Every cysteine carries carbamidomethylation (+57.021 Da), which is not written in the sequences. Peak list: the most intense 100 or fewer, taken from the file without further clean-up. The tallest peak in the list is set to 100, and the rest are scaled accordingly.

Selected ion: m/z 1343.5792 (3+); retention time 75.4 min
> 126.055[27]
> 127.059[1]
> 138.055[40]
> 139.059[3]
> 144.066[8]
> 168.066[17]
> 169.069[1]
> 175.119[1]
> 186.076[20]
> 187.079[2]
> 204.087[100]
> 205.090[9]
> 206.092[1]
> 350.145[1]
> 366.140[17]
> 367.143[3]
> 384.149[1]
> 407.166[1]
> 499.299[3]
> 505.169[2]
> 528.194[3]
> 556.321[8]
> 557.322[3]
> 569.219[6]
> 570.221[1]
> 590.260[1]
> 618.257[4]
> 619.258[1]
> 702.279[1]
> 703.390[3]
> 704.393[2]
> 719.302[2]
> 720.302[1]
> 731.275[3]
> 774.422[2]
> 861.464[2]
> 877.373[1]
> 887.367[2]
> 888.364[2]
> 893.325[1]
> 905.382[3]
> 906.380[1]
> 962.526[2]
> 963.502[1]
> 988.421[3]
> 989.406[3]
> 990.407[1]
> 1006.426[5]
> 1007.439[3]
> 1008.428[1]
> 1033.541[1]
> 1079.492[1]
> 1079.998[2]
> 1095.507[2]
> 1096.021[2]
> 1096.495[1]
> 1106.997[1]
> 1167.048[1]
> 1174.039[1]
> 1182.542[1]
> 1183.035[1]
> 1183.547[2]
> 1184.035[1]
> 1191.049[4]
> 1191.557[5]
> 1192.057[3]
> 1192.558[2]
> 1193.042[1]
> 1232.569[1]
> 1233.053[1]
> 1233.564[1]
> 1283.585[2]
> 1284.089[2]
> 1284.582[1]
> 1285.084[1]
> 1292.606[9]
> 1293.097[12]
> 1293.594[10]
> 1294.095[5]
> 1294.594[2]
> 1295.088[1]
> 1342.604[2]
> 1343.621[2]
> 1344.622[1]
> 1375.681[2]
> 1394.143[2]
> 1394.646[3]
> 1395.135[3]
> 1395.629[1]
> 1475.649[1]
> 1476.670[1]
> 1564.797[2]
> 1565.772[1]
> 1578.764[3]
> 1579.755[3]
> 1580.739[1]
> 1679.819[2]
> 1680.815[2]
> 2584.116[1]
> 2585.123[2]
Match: NNM(ox)EITWTPMNATSAFGPNLR, glycosylated (about 1648 Da of glycan, composition uncertain)
ID confidence: 90%
Measured neutral mass: 4027.716 Da
Peak annotations: 175.119: y1+, 499.299: y4+, 556.321: y5+, 703.390: y6+, 774.422: y7+, 861.464: y8+, 1033.541: y10+, 1375.681: y13+, 505.169: b4+, 618.257: b5+, 719.302: b6+, 905.382: b7+, 1006.426: b8+, 887.367: b7-H2O+, 888.364: b7-NH3+, 988.421: b8-H2O+, 989.406: b8-NH3+, 590.260: a5+, 138.055: HexNAc fragment oxonium, 144.066: HexNAc fragment oxonium, 168.066: HexNAc-2H2O oxonium, 186.076: HexNAc-H2O oxonium, 204.087: HexNAc oxonium, 366.140: HexHexNAc oxonium, 528.194: Hex2HexNAc oxonium, 1191.049: Y0++, 1292.606: Y1++, 1394.143: Y2++, 139.059: HexNAc fragment oxonium isotope, 169.069: HexNAc-2H2O oxonium isotope, 187.079: HexNAc-H2O oxonium isotope, 205.090: HexNAc oxonium isotope, 206.092: HexNAc oxonium 2nd isotope, 367.143: HexHexNAc oxonium isotope, 557.322: y5+ isotope, 619.258: b5+ isotope, 704.393: y6+ isotope, 720.302: b6+ isotope, 906.380: b7+ isotope, 990.407: b8-NH3+ isotope, 1191.557: Y0++ isotope, 1192.057: Y0++ 2nd isotope, 1192.558: Y0++ 3rd isotope, 1293.097: Y1++ isotope, 1293.594: Y1++ 2nd isotope, 1294.095: Y1++ 3rd isotope, 1394.646: Y2++ isotope, 1395.135: Y2++ 2nd isotope, 1395.629: Y2++ 3rd isotope

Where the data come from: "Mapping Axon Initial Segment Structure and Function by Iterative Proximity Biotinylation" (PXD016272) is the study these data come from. The sample under study is from Rattus norvegicus. The sample: strain: Sprague-Dawley; material: primary hippocampal neurons; extract: streptavidin pull-down of biotinylated proteins. Proteolytic enzyme: trypsin. Which fragmentation method? HCD.